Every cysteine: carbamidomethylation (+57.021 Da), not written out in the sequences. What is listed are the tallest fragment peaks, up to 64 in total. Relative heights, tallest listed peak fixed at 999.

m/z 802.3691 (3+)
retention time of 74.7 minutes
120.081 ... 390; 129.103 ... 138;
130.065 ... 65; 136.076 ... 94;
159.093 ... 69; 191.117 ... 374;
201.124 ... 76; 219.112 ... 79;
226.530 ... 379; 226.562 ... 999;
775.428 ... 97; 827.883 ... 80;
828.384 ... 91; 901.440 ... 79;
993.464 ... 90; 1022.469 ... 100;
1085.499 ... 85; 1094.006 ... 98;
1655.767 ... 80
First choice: AFSGGPSFGTDDEKSCMLLVMR
Assignment confidence: 60%
Measured neutral mass: 2404.085 Da
Interpreted peaks:
| m/z | ion |
|---|---|
| 827.883 | y14²⁺ |
| 993.464 | y17²⁺ |
| 1094.006 | y20²⁺ |
| 219.112 | b2 |
| 1085.499 | y20-NH3²⁺ |
| 191.117 | a2 |
| 120.081 | F immonium |
| 828.384 | y14²⁺ isotope |

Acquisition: Sample organism: Fomitopsis pinicola. Enzymatic digestion was performed using trypsin. The experiment used Orbitrap Exploris 480 as its mass spectrometer.